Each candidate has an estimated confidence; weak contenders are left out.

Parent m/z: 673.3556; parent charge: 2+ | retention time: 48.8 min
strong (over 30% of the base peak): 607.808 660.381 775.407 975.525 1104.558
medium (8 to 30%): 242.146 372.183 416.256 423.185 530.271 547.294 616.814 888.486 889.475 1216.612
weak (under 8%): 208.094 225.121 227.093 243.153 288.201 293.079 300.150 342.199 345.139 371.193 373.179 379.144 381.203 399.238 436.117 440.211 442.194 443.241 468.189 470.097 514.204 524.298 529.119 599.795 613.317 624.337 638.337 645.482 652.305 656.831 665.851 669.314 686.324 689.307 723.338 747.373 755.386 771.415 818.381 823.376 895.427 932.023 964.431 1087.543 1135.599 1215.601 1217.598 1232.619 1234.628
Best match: IQESLDLMQLR
Confidence: very high
Chemical formula: C57H100N16O19S; Monoisotopic mass: 1344.7071 Da; Precursor mass error: -7.8 ppm; Explained intensity: 70%; Cleavages seen: 9 of 10; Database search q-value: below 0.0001; Order taken from the database: L10-R11
Peak labels:
- b2-NH3, 225.121
- b2, 242.146
- y2, 288.201
- internal-LDL, 342.199
- internal-QES, 345.139
- b3, 371.193
- y3-NH3, 399.238
- y3, 416.256
- b4-H2O, 440.211
- y4-NH3, 530.271
- y4, 547.294
- y10-H2O^2+, 607.808
- y10^2+, 616.814
- y5, 660.381
- b6-NH3, 669.314
- b6, 686.324
- y6, 775.407
- y7, 888.486
- y8, 975.525
- y9-NH3, 1087.543
- y9, 1104.558
- y10-NH3, 1215.601
- y10, 1232.619

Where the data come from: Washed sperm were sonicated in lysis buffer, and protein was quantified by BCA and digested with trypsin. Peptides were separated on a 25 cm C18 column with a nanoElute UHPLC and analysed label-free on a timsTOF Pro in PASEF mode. Sample conditions: organism: Macaca fascicularis; material: sperm. For digestion, trypsin was used. Which instrument? timsTOF Pro.